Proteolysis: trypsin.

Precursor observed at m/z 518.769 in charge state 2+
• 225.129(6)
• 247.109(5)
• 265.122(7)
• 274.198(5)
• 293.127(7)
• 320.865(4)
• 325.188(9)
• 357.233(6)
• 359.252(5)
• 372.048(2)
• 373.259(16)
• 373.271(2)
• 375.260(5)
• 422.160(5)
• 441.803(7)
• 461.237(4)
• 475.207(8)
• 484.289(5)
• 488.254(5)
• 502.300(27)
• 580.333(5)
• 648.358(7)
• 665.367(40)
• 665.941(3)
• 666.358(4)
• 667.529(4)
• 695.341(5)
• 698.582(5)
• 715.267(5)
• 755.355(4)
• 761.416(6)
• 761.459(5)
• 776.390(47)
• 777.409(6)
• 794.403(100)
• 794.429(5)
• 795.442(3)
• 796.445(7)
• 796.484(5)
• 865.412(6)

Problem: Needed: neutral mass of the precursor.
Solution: The m/z less the proton mass (1.00728), all multiplied by 2, is 1035.523 Da.

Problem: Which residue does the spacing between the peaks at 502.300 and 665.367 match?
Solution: Spacing 163.067 -> tyrosine (Y), residue mass 163.063.

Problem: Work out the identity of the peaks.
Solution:
ion	m/z
y3+ +VVR	373.26
y4+ +E	502.30
y5+ +Y	665.37
y6+ +E	794.40
y4-H2O+	484.29
y6-H2O+	776.39

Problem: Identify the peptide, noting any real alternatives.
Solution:
- EIEYEVVR	very high, 99%

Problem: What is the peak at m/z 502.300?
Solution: m/z 502.300 corresponds to y4+, i.e. the last 4 residues (EVVR), charge 1+.

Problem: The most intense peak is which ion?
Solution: m/z 794.403 represents y6+, namely the last 6 residues (EYEVVR), charge 1+.

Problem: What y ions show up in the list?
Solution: y3, y4, y5 and y6.

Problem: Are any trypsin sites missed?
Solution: Zero missed sites.